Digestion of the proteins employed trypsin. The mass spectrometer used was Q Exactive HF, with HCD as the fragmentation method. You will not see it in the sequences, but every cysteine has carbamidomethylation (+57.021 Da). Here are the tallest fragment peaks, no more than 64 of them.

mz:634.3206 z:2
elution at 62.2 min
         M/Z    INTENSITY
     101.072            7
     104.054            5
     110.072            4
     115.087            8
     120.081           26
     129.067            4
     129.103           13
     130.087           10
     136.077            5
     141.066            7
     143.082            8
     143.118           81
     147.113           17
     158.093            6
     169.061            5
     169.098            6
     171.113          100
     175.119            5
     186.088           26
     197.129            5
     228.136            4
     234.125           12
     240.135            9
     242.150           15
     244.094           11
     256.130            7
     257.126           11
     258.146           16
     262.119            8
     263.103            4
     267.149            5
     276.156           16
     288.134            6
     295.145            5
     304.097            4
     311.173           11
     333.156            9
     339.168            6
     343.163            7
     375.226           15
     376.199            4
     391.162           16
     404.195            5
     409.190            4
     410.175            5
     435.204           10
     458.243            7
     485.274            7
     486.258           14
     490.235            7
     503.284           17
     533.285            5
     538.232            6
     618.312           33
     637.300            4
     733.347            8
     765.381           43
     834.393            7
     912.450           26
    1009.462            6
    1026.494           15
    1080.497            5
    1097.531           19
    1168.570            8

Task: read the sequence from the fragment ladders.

A neutral mass of 1266.627 Da follows from the precursor at m/z 634.3206 with charge 2+.

Beginning at water plus a proton (19.018), read the y ions from the C-terminus:
y1 147.113: +128.095 = K
y2 276.156: +129.043 = E
y3 375.226: +99.070 = V
y4 503.284: +128.058 = Q
y5 618.312: +115.028 = D
y6 765.381: +147.069 = F
y7 912.450: +147.069 = F
y8 1026.494: +114.044 = N
y9 1097.531: +71.037 = A
y10 1168.570: +71.039 = A
From the final y ion to the whole peptide (MH+): 99.06 = V

b ladder (N-terminus first), start = proton (1.007):
b2 171.113: +170.106 = a gap that may be A + V, or G + L/I (this step gives no order)
b3 242.150: +71.037 = A

With a calculated mass of 1266.624 Da, VAANFFDQVEK is the matched peptide.

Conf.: 0.99
Interpreted peaks: y1 = 147.113, y2 = 276.156, y3 = 375.226, y4 = 503.284, y5 = 618.312, y6 = 765.381, y7 = 912.450, y8 = 1026.494, y9 = 1097.531, y10 = 1168.570, b2 = 171.113, b3 = 242.150, y1-H2O = 129.103, y1-NH3 = 130.087, y2-H2O = 258.146, y4-H2O = 485.274, y4-NH3 = 486.258, y8-NH3 = 1009.462, y9-NH3 = 1080.497, b4-NH3 = 339.168, a2 = 143.118, internal AA-CO = 115.087, internal AA = 143.082, internal AN-CO = 158.093, internal AN = 186.088, internal QV = 228.136, internal NF-CO = 234.125, internal DQ = 244.094, internal AAN = 257.126, internal NF = 262.119, internal FD = 263.103, internal FF-CO = 267.149, internal FF = 295.145, internal ANF = 333.156, internal DQV = 343.163, internal FDQ = 391.162, internal AANF = 404.195, internal NFF = 409.190, internal FFD = 410.175, internal FDQV = 490.235, internal FFDQ = 538.232, imm(Q) = 101.072, imm(F) = 120.081